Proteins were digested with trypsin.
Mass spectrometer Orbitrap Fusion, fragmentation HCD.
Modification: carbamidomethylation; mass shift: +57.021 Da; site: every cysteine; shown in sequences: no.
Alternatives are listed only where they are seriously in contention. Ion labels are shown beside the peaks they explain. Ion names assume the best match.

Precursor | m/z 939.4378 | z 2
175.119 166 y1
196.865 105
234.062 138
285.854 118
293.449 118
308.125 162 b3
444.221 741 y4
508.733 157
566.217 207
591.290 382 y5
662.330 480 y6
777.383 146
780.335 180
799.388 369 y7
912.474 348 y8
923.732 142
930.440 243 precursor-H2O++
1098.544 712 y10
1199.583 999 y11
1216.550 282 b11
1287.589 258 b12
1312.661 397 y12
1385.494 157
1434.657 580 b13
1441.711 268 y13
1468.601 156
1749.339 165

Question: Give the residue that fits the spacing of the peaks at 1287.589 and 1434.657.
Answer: The gap amounts to 147.068; the matching residue is phenylalanine (F) at residue mass 147.068.

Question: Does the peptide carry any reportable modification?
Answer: Yes. The peptide carries the following: deamidation on Q9.

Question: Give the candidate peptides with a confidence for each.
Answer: SGYEELTGQ(deam)LHAFPGDR
Confidence: good, 95%